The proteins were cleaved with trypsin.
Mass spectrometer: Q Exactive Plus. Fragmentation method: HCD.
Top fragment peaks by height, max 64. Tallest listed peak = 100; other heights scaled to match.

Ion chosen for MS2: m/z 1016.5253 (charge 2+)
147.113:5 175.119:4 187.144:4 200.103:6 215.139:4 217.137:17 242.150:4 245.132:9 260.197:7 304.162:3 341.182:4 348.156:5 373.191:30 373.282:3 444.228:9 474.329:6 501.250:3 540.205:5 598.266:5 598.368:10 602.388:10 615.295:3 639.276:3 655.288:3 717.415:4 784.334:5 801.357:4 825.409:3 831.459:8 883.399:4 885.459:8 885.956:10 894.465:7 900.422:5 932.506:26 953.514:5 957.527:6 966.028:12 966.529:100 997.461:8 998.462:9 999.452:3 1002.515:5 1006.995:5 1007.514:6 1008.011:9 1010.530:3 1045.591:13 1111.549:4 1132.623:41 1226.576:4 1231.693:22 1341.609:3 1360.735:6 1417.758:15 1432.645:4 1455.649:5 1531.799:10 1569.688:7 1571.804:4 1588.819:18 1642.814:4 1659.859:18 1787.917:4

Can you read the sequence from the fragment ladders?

Precursor m/z 1016.5253 at 2+ works out to 2031.036 Da neutral mass.

The y ladder begins at 19.018 (water plus a proton) and is read from the C-terminus:
y1 147.113: +128.095 = K
y2 260.197: +113.084 = L/I
y3 373.282: +113.085 = L/I
y4 474.329: +101.047 = T
y 602.388: +128.059 = a gap that could be Q, or A + G
y 717.415: +115.027 = D
y 831.459: +114.044 = N
y 932.506: +101.047 = T
y 1045.591: +113.085 = L/I
y 1132.623: +87.032 = S
y 1231.693: +99.070 = V
y 1360.735: +129.042 = E
y 1417.758: +57.023 = G
y 1531.799: +114.041 = N
y 1588.819: +57.020 = G
y 1659.859: +71.040 = A
y 1787.917: +128.058 = Q
From the end of the y ladder to the whole peptide (MH+): 244.13 = a gap that could be F + P, or L/I + M

Start at 1.007 (a proton) and follow the b series from the N-terminus:
b2 245.132: +244.125 = a gap that could be F + P, or L/I + M
b3 373.191: +128.059 = Q
b4 444.228: +71.037 = A
b5 501.250: +57.022 = G
b6 615.295: +114.045 = N
b 801.357: +186.062 = a gap that could be W, or A + D, or E + G
b 900.422: +99.065 = V

Result: {244.125}QAGNGEVSLTND{128.059}TLLK, incomplete where a mass is shown. L = Leu or Ile.

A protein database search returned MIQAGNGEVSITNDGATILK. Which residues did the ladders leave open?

The gap of 244.125 is MI, calculated 244.125.
The gap of 128.059 is GA, calculated 128.059.
The peptide's calculated mass is 2031.031 Da.

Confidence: very high, 99%
Peaks accounted for:
147.113: y1+
187.144: int IT-CO
200.103: int QA
215.139: int IT
217.137: a2+
242.150: int IQ
245.132: b2+
260.197: y2+
373.191: b3+
373.282: y3+
444.228: b4+
474.329: y4+
501.250: b5+
598.266: b6-NH3+
602.388: y6+
615.295: b6+
655.288: b7-NH3+
717.415: y7+
784.334: b8-NH3+
801.357: b8+
831.459: y8+
883.399: b9-NH3+
885.459: y18-H2O++
885.956: y18-NH3++
894.465: y18++
900.422: b9+
932.506: y9+
1007.514: prec-H2O++
1008.011: prec-NH3++
1045.591: y10+
1132.623: y11+
1231.693: y12+
1360.735: y13+
1417.758: y14+
1531.799: y15+
1571.804: y16-NH3+
1588.819: y16+
1659.859: y17+
1787.917: y18+